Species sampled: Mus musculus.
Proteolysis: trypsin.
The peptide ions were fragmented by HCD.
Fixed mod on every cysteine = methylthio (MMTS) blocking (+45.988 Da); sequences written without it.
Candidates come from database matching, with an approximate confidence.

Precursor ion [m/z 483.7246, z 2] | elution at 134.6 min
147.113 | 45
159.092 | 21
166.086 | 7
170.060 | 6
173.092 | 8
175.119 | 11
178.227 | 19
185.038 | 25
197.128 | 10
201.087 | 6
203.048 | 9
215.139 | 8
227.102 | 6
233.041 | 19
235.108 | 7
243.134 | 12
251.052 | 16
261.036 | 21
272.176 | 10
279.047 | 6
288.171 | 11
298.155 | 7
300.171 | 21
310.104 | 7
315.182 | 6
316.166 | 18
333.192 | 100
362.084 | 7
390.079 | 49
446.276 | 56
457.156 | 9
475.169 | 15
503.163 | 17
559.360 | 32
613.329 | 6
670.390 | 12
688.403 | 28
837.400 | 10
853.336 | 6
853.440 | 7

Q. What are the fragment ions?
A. 147.113 is y1+, 159.092 is imm W, 215.139 is internal EL-CO, 243.134 is internal EL, 251.052 is a2+, 261.036 is b2-H2O+, 272.176 is internal LW-CO, 279.047 is b2+, 300.171 is internal LW, 315.182 is y2-H2O+, 316.166 is y2-NH3+, 333.192 is y2+, 390.079 is b3-H2O+, 446.276 is y3+, 503.163 is b4-H2O+, 559.360 is y4+, 670.390 is y5-H2O+, 688.403 is y5+, 837.400 is y6+

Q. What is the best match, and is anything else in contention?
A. ECELLWK, 99%

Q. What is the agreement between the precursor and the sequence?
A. Compared with the calculated m/z (483.7248), the error amounts to -0.4 ppm.

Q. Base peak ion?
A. The signal at m/z 333.192 is annotated y2+: the last 2 residues (WK), charge 1+.